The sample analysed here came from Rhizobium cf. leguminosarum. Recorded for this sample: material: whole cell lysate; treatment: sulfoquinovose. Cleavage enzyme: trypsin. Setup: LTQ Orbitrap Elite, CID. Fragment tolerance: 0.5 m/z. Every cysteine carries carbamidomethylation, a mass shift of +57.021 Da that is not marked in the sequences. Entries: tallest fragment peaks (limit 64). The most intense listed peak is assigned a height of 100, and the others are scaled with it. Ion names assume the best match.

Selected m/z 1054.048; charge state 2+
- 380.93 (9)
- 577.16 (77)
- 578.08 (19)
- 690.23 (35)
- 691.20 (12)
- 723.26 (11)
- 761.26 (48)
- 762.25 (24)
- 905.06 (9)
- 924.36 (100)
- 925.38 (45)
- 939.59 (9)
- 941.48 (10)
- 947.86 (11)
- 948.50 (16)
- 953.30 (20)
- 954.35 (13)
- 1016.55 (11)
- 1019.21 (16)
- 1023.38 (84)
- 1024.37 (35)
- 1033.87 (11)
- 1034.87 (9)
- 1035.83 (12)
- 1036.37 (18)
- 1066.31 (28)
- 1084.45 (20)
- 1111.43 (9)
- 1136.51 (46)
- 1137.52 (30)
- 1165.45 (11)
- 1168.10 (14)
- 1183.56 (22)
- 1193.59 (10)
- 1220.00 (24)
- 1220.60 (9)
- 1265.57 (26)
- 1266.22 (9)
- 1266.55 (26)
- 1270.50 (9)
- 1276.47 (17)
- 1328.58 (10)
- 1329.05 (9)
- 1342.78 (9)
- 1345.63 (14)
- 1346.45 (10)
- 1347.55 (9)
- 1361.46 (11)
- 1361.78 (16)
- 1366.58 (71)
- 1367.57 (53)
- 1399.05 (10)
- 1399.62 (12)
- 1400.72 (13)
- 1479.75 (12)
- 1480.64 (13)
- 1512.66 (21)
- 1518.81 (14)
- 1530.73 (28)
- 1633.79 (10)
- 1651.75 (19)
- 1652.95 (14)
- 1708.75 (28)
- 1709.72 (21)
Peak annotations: 577.16: y5; 690.23: y6 +L; 761.26: y7 +A; 924.36: y8 +Y; 1023.38: y9 +V; 1136.51: y10 +I; 1265.57: y11 +E; 1366.58: y12 +T; 1479.75: y13 +I; 1651.75: y15 +GD; 1708.75: y16 +G; 947.86: y18^2 +SV; 1084.45: b11; 1183.56: b12 +V; 1530.73: b15 +YAL; 723.26: b8-18; 1328.58: b13-18; 1399.62: b14-18; 1512.66: b15-18; 578.08: y5 13C; 691.20: y6 13C; 762.25: y7 13C; 925.38: y8 13C; 1024.37: y9 13C; 1137.52: y10 13C; 1367.57: y12 13C; 1480.64: y13 13C; 1652.95: y15 13C; 1709.72: y16 13C
Proposed sequence: LVSVGGDITEIVYALGEESR (99%)
Modifications: none | Calculated monoisotopic mass: 2106.0845 Da | Share of listed intensity explained: 68% | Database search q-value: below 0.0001 | Observed mass: 2106.081 Da | Residues whose order the peaks leave open: L1-V2, S3-V4, G6-D7, G16-R20